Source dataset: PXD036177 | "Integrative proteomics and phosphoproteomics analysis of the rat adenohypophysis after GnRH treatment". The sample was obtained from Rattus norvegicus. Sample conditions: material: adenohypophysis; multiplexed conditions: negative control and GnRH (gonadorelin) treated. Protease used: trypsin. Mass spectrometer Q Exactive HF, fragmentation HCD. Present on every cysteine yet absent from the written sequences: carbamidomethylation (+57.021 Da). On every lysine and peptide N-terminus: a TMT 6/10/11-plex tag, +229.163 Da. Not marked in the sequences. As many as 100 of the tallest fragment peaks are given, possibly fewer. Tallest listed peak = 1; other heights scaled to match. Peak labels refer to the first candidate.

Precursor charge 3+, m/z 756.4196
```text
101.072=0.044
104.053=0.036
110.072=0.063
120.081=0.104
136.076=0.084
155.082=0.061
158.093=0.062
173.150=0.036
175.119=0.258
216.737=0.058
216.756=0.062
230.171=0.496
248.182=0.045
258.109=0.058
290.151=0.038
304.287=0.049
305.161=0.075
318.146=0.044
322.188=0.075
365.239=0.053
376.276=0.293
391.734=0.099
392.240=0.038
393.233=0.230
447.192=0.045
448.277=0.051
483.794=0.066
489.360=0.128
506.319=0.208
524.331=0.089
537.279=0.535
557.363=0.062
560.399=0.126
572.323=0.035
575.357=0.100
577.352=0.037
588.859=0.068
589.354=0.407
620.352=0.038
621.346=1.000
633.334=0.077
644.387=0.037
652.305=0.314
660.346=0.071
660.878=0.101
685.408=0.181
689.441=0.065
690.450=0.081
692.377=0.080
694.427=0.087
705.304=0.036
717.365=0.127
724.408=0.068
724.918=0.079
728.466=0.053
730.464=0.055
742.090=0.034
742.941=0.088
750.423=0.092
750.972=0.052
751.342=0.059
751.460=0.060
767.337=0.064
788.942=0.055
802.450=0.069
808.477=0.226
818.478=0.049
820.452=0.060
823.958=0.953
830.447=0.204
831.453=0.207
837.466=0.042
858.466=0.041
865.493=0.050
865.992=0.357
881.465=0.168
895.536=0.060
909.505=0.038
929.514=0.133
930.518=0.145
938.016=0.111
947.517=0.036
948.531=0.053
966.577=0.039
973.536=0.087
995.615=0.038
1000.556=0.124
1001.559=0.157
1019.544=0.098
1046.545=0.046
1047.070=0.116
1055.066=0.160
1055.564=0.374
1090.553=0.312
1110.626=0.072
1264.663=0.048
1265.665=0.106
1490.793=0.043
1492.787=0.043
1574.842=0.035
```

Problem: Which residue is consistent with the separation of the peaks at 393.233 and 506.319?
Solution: A difference of 113.086 is observed; it matches leucine or isoleucine (L/I), residue mass 113.084.

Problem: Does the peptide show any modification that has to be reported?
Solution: Yes, record deamidation on N3.

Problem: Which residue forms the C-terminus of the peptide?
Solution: It is arginine (R).

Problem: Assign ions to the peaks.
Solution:
mz,ion
175.12,y1
322.19,y2
537.28,y4
652.31,y5
767.34,y6
1090.55,y9
724.41,y10^2
823.96,y12^2
881.47,y13^2
938.02,y14^2
393.23,b1
506.32,b2
621.35,b3
692.38,b4
589.35,b6^2
694.43,b8^2
808.48,b10^2
865.99,b11^2
909.51,b12^2
973.54,b13^2
1047.07,b14^2
158.09,y1-17
305.16,y2-17
318.15,y5-17^2
365.24,a1
750.42,prec-18^3
557.36,int(AQK)
101.07,imm. Q
120.08,imm. F
136.08,imm. Y
230.17,cleaved tag

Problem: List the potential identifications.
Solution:
- YLN(deam)AQKPLLDDSQFR 0.99

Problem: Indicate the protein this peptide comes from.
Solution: Carnitine O-palmitoyltransferase 2, mitochondrial (Cpt2, P18886), residues 64 to 78.